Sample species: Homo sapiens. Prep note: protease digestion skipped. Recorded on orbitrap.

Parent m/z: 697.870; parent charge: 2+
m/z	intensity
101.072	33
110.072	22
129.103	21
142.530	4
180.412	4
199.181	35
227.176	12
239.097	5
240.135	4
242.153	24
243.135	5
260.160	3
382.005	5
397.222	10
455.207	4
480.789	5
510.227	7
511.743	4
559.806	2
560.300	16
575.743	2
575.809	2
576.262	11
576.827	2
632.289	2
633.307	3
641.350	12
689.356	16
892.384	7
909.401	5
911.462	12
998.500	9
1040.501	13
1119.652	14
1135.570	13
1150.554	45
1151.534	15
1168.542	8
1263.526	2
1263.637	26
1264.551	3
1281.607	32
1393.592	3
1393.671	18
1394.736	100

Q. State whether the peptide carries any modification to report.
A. No modifications to list.

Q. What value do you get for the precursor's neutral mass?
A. 1393.725 Da, found by subtracting 1.00728 from the m/z and multiplying the difference by 2.

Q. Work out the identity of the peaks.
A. 260.16 = y2+ +QL, 397.22 = y3+ +H, 911.46 = y7+, 1040.50 = y8+ +E, 1168.54 = y9+ +Q, 227.18 = b2+ +IL, 998.50 = b8+, 1135.57 = b9+ +H, 1263.64 = b10+ +Q, 243.14 = y2-NH3+, 511.74 = y8-H2O++, 1150.55 = y9-H2O+, 1151.53 = y9-NH3+, 576.26 = y9-NH3++, 199.18 = a2+, 689.36 = p-NH3++, 1394.74 = p+, 101.07 = immonium Q, 110.07 = immonium H

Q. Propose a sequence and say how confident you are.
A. {"ILQEKEEQHQL": "99%"}

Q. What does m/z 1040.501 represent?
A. You are looking at y8+ at m/z 1040.501, which corresponds to the last 8 residues (EKEEQHQL), charge 1+.

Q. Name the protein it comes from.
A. Eukaryotic translation initiation factor 3 subunit A (EIF3A, Q14152), residues 542 to 552.